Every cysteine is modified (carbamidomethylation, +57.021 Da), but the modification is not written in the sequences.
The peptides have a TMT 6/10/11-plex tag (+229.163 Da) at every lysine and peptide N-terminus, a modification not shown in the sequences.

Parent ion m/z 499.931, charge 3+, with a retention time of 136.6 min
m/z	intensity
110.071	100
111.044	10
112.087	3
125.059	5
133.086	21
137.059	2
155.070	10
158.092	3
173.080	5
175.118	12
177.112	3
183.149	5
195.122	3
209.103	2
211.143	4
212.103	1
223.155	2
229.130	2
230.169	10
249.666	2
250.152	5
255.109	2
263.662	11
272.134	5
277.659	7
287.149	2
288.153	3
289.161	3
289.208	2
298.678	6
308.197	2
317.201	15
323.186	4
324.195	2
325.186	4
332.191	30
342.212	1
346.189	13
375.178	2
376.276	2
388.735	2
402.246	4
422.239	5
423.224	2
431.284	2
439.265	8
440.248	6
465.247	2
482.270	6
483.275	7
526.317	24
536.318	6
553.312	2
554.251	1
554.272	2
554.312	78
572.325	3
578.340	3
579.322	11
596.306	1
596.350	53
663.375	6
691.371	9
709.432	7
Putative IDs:
#1 SPS(+79.97)AHLPPLNR (very likely, 95%)
Modifications: phosphorylation on S3
Calculated monoisotopic mass: 1496.7704 Da
Neutral mass: 1496.771 Da
Stretches of unproven order: P2-H5
Fragment matches:
110.071	100	H immonium
111.044	10	unknown
112.087	3	R-NH3 immonium
125.059	5	unknown
133.086	21	unknown
137.059	2	unknown
155.070	10	unknown
158.092	3	y1-NH3
173.080	5	unknown
175.118	12	y1
177.112	3	unknown
183.149	5	int. LP-CO
195.122	3	unknown
209.103	2	int. AH
211.143	4	int. LP
212.103	1	unknown
223.155	2	unknown
229.130	2	unknown
230.169	10	intact tag
249.666	2	unknown
250.152	5	y4^2+
255.109	2	unknown
263.662	11	unknown
272.134	5	y2-NH3
277.659	7	unknown
287.149	2	unknown
288.153	3	unknown
289.161	3	y2
289.208	2	a1
298.678	6	y5^2+
308.197	2	int. LPP
317.201	15	b1
323.186	4	unknown
324.195	2	unknown
325.186	4	int. PLN
332.191	30	unknown
342.212	1	unknown
346.189	13	b5-H3PO4^2+
375.178	2	unknown
376.276	2	unknown
388.735	2	unknown
402.246	4	y3
422.239	5	int. PPLN
423.224	2	unknown
431.284	2	unknown
439.265	8	unknown
440.248	6	unknown
465.247	2	unknown
482.270	6	y4-NH3
483.275	7	b3-H3PO4
526.317	24	unknown
536.318	6	unknown
553.312	2	unknown
554.251	1	unknown
554.272	2	unknown
554.312	78	b4-H3PO4
572.325	3	unknown
578.340	3	unknown
579.322	11	y5-NH3
596.306	1	b9-H2O^2+
596.350	53	y5
663.375	6	unknown
691.371	9	b5-H3PO4
709.432	7	y6

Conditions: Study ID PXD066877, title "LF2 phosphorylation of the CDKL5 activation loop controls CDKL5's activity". Sample organism: Chlamydomonas reinhardtii. The sample: method: TMT 6-plex, Q Exactive Plus. Proteins were proteolysed with trypsin. The spectra were recorded with HCD fragmentation.